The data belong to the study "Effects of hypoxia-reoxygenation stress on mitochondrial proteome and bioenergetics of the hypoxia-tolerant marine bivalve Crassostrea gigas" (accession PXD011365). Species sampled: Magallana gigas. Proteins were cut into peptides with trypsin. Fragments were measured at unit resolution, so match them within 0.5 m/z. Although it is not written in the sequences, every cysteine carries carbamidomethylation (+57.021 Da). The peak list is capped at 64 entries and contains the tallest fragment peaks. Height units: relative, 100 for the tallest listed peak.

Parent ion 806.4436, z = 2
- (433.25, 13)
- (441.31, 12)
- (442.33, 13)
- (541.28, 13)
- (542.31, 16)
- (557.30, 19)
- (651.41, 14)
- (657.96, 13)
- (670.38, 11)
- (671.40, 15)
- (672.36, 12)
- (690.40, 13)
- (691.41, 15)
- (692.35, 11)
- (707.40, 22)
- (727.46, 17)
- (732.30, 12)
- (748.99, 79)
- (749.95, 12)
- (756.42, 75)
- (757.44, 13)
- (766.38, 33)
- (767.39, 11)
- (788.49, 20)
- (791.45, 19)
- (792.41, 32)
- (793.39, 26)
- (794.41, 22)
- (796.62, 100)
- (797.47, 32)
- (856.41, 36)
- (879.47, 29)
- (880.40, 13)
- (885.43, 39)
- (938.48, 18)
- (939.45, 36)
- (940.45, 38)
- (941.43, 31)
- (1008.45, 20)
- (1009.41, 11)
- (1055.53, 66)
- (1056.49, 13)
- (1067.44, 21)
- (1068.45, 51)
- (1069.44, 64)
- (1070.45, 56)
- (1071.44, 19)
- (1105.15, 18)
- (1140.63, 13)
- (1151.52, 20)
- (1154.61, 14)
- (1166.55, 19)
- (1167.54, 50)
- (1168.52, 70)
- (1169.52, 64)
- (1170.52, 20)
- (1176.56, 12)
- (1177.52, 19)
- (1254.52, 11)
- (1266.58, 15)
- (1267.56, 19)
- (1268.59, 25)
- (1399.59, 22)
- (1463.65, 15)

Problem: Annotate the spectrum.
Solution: 756.42 [y7] | 1055.53 [y10] | 885.43 [y8] | 856.41 [b8] | 707.40 [y13(2+)] | 1067.44 [b10] | 557.30 [b5] | 1166.55 [b11] | 727.46 [b7] | 1154.61 [y11] | 1056.49 [y10 13C] | 757.44 [y7 13C] | 657.96 [y12(2+)]

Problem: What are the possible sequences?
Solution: VVVCVGLEPNVDLAK (high, 99%)

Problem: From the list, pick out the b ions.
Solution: b5, b7, b8, b10 and b11.

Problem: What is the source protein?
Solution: Apoptosis-inducing factor 1, mitochondrial (A0A8W8L5M8), residues 388 to 402 (shared; other genes: 1).